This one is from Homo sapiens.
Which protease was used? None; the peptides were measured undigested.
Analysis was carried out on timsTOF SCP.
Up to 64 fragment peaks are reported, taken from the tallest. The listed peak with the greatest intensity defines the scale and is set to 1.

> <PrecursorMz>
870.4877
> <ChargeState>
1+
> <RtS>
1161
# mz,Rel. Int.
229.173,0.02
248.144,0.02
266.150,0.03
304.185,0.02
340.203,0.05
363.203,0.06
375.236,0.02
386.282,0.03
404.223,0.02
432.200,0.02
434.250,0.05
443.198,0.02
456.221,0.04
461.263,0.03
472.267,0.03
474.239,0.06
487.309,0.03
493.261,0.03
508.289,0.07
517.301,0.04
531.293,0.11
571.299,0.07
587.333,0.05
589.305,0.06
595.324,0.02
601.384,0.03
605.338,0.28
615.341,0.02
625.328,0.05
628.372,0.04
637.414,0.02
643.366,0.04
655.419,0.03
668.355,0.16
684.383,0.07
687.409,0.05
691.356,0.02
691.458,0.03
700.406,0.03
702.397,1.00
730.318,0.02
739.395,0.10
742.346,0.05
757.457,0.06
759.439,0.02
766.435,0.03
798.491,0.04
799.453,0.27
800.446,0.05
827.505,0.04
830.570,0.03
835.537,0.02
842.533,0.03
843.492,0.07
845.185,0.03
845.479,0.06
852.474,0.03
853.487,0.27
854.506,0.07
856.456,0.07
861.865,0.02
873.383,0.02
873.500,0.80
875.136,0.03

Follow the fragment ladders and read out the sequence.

For precursor m/z 870.4877 and charge 1+: neutral mass 869.480 Da.

y series, read from the C-terminus, beginning at water plus a proton (19.018):
y? 340.203: +321.185 = a gap, not read here
y? 508.289: +168.086 = a mass that would fit A + P
y? 605.338: +97.049 = P
y? 702.397: +97.059 = P
y? 799.453: +97.056 = P
Remaining mass between the last y ion and MH+: 71.03 = A

b series, read from the N-terminus, beginning at a proton (1.007):
b? 266.150: +265.143 = a mass that would fit H + K
b? 363.203: +97.053 = P
b? 531.293: +168.090 = a mass that would fit A + P
b? 668.355: +137.062 = H
b? 739.395: +71.040 = A
Final b -> MH+ less water: 113.08 = L/I

So far the sequence reads APPP{168.090}HAL, with masses in place of the unread parts. I and L are not distinguished.

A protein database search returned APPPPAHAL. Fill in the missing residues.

168.090 Da is PA, whose residues add up to 168.090.
Whole peptide: calculated 869.476 Da, measured 869.480.

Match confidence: 0.99
Peaks accounted for:
ion	m/z
y3 +HAL	340.203
y5 +PA	508.289
y6 +P	605.338
y7 +P	702.397
y8 +P	799.453
b3 +APP	266.150
b4 +P	363.203
b6 +PA	531.293
b7 +H	668.355
b8 +A	739.395
precursor-H2O	852.474
int PPPAHA	571.299
y8 iso1	800.446